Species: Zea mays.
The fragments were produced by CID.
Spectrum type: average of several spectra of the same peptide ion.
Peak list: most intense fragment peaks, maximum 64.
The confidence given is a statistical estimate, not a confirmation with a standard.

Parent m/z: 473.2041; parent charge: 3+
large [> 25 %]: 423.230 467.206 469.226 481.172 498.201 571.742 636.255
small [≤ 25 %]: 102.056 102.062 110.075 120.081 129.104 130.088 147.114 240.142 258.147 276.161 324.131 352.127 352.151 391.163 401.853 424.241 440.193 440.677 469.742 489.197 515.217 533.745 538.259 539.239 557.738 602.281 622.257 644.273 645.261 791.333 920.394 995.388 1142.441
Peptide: (+42.01)-GDHEARGDDFEK 99%
Matched intensity: 84%
Peak labels: 102.06 (imm. E); 110.08 (imm. H); 120.08 (imm. F); 129.10 (y1-H2O); 130.09 (y1-NH3); 147.11 (y1); 258.15 (y2-H2O); 276.16 (y2); 324.13 (a3); 352.13 (b3); 401.85 (y10^3); 423.23 (y3); 440.19 (y11^3); 440.68 (b8^2); 467.21 (parent-H2O^3); 469.23 (y8^2); 481.17 (b4); 489.20 (b9-H2O^2); 498.20 (b9^2); 533.75 (y9^2); 538.26 (y4); 571.74 (b10^2); 602.28 (y10^2); 636.26 (b11^2); 920.39 (y8-NH3); 995.39 (b9); 1142.44 (b10)